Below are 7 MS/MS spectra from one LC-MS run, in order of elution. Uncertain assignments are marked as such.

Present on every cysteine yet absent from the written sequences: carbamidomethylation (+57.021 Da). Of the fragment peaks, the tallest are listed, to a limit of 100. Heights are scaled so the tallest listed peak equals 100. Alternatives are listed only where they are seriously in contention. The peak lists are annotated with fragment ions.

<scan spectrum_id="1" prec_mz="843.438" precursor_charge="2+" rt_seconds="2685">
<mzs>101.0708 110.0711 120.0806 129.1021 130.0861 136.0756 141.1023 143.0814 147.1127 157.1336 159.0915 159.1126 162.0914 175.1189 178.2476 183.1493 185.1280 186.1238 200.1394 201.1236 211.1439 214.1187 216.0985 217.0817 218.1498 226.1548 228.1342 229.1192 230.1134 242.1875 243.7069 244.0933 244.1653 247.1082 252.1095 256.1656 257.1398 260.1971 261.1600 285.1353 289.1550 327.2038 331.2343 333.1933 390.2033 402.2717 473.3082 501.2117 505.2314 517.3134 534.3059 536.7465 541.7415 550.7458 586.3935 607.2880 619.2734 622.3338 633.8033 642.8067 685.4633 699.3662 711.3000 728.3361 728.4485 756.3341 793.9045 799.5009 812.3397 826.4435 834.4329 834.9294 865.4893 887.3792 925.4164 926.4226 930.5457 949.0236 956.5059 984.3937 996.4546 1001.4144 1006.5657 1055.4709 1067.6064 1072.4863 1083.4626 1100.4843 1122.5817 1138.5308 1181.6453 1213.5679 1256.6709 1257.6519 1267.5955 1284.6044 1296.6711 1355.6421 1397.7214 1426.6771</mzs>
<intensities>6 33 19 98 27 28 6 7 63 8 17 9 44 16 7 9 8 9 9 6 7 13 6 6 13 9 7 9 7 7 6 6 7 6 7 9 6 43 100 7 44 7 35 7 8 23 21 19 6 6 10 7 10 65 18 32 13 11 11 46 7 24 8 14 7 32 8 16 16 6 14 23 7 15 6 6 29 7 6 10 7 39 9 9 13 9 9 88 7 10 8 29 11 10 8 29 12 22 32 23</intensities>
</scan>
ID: unassigned
Measured neutral mass: 1684.861 Da

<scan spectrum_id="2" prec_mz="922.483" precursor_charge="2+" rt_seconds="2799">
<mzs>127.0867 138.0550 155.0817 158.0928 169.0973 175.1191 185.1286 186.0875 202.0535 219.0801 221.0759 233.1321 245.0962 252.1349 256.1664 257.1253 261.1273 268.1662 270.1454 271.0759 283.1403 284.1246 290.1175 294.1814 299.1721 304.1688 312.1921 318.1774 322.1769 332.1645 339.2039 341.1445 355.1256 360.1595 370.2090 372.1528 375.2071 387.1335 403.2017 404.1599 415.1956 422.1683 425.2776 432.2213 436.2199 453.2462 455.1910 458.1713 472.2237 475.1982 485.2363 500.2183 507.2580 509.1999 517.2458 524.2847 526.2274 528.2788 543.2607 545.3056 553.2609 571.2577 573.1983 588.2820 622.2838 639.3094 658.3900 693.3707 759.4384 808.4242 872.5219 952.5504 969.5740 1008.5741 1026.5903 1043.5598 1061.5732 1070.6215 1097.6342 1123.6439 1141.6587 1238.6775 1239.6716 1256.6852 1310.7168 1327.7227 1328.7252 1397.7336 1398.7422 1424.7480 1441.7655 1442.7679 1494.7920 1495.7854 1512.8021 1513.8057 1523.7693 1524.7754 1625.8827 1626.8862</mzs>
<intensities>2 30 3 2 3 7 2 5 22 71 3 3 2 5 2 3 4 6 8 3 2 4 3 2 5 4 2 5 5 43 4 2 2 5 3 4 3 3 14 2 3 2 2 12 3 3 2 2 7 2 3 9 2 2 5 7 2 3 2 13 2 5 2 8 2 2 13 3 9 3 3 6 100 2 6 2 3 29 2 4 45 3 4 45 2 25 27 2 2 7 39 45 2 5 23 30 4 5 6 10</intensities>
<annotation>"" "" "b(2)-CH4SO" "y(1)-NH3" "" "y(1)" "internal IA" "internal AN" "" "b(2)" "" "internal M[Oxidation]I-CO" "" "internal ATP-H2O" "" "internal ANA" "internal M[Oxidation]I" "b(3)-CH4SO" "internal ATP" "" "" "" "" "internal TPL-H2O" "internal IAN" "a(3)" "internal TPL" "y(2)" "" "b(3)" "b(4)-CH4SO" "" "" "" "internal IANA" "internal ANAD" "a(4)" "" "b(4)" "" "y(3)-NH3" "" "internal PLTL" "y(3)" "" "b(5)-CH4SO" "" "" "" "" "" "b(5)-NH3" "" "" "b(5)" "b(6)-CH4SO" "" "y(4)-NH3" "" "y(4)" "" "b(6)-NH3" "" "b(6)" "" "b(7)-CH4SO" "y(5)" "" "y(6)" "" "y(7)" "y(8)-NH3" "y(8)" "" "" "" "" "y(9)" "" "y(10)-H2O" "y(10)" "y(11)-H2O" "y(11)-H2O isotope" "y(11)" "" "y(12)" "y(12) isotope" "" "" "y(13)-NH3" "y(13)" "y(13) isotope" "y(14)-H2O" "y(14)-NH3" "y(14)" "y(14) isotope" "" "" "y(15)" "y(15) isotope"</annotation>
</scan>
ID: AM[Oxidation]IANADATPLTLLNE[Methyl]R, 0.90
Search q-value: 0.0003 | Measured neutral mass: 1842.951 Da | Order taken from the database: A1-M2

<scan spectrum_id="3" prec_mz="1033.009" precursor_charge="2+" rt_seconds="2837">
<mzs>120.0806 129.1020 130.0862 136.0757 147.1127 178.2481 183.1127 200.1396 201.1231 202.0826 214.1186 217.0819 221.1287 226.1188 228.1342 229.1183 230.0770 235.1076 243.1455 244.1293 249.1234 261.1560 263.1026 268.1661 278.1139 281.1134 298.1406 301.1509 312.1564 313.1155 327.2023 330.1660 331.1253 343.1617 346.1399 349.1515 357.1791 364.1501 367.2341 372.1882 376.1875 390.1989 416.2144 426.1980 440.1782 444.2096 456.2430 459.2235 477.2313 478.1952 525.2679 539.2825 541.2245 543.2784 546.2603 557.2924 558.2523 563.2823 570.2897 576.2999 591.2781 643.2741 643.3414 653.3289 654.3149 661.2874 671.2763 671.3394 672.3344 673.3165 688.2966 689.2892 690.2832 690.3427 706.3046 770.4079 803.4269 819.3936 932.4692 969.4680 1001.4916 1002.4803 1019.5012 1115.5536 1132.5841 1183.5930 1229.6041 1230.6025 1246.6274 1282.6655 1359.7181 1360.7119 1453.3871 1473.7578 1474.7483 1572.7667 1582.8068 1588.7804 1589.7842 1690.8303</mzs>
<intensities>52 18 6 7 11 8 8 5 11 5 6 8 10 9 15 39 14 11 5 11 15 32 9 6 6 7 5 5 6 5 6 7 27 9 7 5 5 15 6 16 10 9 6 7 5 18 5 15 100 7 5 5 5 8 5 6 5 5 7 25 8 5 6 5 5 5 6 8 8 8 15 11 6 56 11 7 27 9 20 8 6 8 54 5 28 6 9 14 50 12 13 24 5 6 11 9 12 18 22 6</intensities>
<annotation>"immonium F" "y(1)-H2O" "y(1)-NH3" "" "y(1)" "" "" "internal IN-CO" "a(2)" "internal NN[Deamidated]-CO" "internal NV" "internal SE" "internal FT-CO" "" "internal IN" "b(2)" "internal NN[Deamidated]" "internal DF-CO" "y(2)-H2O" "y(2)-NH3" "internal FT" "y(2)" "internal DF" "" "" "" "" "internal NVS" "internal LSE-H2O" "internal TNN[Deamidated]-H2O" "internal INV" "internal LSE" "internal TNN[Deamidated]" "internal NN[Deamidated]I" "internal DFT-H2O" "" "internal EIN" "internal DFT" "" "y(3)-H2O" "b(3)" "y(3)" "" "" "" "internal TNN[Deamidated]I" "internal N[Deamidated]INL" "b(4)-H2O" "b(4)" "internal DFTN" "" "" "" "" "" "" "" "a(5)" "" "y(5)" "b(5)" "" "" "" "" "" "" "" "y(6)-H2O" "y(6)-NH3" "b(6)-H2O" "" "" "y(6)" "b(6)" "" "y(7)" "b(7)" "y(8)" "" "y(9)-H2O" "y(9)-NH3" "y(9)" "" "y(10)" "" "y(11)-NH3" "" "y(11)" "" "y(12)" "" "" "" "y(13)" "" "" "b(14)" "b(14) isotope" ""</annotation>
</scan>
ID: IDFTNN[Deamidated]INLSEINVSENK, 0.80; else IDFTN[Deamidated]NINLSEINVSENK, 0.20
The fragments leave the site open.
Measured neutral mass: 2064.003 Da

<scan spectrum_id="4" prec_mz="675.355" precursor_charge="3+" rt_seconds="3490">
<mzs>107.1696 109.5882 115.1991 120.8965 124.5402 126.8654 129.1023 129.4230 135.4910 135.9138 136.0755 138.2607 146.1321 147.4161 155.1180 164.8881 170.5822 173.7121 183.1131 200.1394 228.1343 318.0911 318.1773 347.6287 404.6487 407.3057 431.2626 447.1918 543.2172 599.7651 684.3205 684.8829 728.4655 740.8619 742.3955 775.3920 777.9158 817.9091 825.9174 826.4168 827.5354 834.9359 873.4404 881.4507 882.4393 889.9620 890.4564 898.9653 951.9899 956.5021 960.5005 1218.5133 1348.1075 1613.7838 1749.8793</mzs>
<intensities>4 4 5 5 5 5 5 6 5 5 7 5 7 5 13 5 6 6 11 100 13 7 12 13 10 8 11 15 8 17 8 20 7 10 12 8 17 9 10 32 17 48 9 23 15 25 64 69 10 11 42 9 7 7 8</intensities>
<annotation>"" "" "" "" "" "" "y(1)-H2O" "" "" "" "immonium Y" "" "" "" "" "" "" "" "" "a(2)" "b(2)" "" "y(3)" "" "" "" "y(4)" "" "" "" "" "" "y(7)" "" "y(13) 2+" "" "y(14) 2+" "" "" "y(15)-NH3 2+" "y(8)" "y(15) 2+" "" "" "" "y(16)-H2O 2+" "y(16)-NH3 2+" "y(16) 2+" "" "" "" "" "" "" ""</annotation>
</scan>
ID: NIQNADNLYLVALLINGK + a calcium ion in place of two protons (+37.947 Da) (site open), 0.40
Measured neutral mass: 2023.043 Da

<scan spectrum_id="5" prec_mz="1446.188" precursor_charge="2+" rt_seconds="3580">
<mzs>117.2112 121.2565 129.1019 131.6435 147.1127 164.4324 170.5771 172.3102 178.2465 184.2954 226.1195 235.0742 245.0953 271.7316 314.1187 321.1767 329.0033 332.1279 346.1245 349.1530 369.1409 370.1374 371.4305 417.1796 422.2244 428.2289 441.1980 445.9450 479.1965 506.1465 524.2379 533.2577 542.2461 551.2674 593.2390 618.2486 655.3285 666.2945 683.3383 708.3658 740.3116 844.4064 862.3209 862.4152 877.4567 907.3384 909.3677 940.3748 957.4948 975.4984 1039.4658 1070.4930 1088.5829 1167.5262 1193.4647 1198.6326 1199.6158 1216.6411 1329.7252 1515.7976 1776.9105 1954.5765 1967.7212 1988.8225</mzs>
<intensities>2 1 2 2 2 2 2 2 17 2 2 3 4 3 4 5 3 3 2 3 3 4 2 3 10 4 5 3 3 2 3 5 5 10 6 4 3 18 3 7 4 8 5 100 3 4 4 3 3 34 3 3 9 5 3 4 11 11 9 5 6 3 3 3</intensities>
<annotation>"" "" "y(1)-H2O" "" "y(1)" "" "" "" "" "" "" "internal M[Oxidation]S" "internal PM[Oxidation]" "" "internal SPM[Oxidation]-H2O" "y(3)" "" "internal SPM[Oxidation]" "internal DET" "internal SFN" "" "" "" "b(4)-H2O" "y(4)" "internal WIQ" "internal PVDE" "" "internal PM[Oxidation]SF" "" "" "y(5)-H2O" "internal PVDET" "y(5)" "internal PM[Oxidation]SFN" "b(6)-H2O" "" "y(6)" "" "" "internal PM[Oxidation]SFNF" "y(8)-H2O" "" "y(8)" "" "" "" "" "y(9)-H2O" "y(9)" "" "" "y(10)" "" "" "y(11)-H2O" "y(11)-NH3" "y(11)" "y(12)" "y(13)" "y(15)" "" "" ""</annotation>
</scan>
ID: FASENSPM[Oxidation]SFNFWIQILPVDETSSK isolated at M+1, 0.98
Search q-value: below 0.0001 | Measured neutral mass: 2890.361 Da (M+1 peak) | Order taken from the database: F1-F10, N11-F12, P18-V19

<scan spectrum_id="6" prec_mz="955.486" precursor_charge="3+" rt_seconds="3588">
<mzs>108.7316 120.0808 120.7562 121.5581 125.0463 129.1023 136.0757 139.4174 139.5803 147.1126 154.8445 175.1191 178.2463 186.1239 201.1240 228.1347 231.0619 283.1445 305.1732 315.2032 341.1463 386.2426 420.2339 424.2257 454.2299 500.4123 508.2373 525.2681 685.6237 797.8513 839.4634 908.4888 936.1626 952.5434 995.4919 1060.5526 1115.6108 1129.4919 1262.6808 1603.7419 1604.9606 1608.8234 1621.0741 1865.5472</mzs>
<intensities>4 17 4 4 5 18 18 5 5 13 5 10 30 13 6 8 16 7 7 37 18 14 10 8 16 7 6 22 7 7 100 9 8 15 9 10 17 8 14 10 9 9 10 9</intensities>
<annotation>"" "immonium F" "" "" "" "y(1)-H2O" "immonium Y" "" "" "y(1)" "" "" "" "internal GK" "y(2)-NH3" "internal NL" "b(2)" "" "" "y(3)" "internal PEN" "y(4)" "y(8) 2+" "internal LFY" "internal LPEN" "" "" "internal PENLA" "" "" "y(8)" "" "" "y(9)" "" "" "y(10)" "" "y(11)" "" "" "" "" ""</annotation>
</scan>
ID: DDLDNTMSLLGKN[Deamidated]ALFYLPENLAPAK, 0.45; else DDLDN[Deamidated]TMSLLGKNALFYLPENLAPAK, 0.40
Measured neutral mass: 2863.436 Da

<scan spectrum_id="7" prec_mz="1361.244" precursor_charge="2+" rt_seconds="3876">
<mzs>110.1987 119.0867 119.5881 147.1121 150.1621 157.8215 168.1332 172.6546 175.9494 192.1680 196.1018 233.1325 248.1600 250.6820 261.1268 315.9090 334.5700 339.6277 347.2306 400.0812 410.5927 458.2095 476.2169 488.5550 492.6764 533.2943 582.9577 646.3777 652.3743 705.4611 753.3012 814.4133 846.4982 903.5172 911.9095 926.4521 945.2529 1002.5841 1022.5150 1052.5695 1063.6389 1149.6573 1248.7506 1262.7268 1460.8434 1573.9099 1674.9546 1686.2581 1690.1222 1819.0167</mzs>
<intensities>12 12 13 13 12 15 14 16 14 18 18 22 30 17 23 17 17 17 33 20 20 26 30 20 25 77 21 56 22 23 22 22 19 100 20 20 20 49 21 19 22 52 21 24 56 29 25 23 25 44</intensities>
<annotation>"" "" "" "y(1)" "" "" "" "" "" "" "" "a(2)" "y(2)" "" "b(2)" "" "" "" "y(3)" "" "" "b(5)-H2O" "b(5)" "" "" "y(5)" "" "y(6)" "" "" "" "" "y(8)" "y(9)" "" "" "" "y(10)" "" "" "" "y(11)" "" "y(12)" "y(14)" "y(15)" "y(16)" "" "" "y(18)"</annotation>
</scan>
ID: M[Oxidation]IGGTLNSLSGTLTPLFVGSLIGEVTK, 0.98
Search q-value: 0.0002 | Measured neutral mass: 2720.473 Da | Order taken from the database: M1-I2, G3-T5, L6-L9, S10-G11, T14-P15, S20-L21, G23-E24

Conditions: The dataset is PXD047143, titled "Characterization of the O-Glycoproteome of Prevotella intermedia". Sample: Prevotella intermedia ATCC 25611 = DSM 20706. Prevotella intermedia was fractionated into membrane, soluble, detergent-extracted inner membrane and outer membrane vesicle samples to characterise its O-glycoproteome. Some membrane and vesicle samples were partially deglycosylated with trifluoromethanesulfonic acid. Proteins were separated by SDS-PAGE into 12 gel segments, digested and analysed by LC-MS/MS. Conditions of this sample: strain: ATCC 25611. Proteins were cut into peptides with trypsin. The experiment used Orbitrap Fusion Lumos as its mass spectrometer.